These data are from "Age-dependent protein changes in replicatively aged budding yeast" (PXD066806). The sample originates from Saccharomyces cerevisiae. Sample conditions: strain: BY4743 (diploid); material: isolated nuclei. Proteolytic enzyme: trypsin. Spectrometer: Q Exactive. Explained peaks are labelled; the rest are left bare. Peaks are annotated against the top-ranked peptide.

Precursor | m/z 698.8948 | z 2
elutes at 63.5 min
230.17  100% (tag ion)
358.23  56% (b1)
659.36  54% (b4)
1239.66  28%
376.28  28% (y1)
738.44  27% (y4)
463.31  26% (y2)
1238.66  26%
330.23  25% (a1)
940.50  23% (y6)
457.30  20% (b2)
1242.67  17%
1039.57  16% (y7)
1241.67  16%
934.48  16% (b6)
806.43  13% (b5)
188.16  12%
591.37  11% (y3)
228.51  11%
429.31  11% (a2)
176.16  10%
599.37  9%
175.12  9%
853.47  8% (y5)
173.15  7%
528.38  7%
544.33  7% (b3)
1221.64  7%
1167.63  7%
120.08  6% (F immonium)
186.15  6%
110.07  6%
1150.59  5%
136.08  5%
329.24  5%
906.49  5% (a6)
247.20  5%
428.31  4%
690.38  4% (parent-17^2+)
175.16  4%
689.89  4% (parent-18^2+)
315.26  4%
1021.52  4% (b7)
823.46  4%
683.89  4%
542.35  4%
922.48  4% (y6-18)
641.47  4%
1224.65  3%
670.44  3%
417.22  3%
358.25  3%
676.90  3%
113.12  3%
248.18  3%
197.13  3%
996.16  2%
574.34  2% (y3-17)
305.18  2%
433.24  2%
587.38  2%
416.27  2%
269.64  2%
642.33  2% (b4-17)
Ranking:
- [TMT6plex]-QVSDFQSK[TMT6plex] (0.99)
Mods: a TMT 6/10/11-plex tag on the N-terminus and a TMT 6/10/11-plex tag on K8
Formula: C56[13C]8H103N13[15N]2O19
Calculated monoisotopic mass: 1395.7764 Da
Precursor error: -0.9 ppm
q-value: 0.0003
Precursor neutral mass: 1395.775 Da
Residues whose order the peaks leave open: none